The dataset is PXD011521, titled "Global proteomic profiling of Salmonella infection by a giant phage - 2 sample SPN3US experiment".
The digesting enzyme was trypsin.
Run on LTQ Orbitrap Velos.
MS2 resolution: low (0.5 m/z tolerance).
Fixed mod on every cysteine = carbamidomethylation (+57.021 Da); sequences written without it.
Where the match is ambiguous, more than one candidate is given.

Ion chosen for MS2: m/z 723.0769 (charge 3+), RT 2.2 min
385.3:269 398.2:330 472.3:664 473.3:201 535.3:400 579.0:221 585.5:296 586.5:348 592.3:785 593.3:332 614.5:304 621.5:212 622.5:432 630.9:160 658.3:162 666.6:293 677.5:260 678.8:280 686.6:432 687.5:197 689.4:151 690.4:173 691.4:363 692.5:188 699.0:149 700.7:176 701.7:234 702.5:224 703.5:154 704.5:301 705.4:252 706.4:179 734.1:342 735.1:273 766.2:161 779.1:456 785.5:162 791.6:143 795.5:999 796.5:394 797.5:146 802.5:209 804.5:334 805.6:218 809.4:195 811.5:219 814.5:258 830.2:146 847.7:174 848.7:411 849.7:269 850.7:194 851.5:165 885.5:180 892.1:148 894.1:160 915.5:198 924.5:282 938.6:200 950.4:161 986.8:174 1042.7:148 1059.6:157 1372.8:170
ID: no peptide assigned